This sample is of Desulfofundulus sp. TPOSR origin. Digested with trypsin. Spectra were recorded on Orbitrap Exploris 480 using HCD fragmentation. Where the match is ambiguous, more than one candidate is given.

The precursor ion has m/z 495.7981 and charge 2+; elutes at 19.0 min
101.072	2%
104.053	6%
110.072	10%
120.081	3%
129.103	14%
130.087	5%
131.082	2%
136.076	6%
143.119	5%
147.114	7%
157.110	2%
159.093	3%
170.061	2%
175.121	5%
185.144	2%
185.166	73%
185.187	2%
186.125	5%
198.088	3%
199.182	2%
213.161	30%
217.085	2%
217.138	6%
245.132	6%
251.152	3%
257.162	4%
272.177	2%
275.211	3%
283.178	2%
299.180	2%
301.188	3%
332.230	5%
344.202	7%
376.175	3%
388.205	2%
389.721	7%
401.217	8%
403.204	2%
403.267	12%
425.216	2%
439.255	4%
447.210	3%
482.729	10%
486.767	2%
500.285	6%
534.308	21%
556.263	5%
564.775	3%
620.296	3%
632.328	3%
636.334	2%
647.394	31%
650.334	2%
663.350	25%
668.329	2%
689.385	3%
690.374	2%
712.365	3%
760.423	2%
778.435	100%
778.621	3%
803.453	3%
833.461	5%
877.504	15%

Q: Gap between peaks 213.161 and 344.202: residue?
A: Gap: 131.041 | Match: methionine (M) | Residue mass: 131.040

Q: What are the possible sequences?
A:
- LVMLMAGKK 99%

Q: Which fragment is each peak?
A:
- 778.435: y7
- 185.166: a2
- 647.394: y6
- 213.161: b2
- 534.308: y5
- 877.504: y8
- 129.103: y1-H2O
- 403.267: y4
- 389.721: y7(2+)
- 344.202: b3
- 147.114: y1
- 104.053: immonium M
- 245.132: int(ML)
- 217.138: int(ML-CO)
- 332.230: y3
- 130.087: y1-NH3
- 186.125: int(GK)
- 257.162: int(AGK)
- 439.255: y8(2+)
- 447.210: int(MLMA)
- 376.175: int(MLM)
- 275.211: y2
- 388.205: int(MAGK)

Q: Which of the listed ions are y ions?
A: y1, y2, y3, y4, y5, y6, y7 and y8.

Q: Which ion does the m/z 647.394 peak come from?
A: m/z 647.394, ion y6, the last 6 residues (LMAGKK), charge 1+.